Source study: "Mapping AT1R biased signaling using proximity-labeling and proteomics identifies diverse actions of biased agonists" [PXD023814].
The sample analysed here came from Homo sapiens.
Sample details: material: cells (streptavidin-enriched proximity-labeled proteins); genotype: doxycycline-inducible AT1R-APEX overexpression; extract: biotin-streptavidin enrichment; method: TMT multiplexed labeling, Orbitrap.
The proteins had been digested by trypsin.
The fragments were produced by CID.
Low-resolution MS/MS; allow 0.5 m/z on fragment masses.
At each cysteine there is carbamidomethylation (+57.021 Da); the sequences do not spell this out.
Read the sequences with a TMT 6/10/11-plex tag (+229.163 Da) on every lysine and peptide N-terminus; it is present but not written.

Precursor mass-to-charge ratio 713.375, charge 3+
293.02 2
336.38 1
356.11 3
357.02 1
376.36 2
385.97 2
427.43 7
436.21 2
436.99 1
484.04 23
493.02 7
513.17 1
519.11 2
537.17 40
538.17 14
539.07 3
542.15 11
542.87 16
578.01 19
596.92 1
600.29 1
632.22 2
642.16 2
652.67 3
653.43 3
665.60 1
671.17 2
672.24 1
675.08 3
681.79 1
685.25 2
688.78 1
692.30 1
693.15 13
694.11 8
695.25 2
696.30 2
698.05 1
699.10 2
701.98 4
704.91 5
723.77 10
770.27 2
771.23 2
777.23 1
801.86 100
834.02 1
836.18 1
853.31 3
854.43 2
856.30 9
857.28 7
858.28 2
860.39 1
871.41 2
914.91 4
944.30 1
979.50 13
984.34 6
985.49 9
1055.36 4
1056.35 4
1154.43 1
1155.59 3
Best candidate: NAGQAVTIVAQYRPEEY (0.99)
Modified residues: only the fixed ones; Elemental formula: C92[13C]4H149N24[15N]O30; Calculated monoisotopic mass: 2137.1007 Da; Share of listed intensity explained: 61%; From protein: Disks large homolog 1 (DLG1, Q12959); Location: 534-550; Order not shown by the fragments: N1-A5, V6-T7, I8-V9, P14-E15
Fragment matches:
| m/z | ion |
|---|---|
| 801.86 | b13(2+) |
| 537.17 | y4 |
| 578.01 | b10(2+) or y9(2+) |
| 538.17 | y4 13C |
| 979.50 | b16(2+) |
| 693.15 | y5 |
| 542.15 | b9(2+) |
| 723.77 | b12(2+) |
| 856.30 | y6 |
| 984.34 | y7 |
| 1055.36 | y8 |
| 914.91 | b15(2+) |
| 871.41 | b7 |
| 671.17 | b5 |
| 672.24 | b5 13C |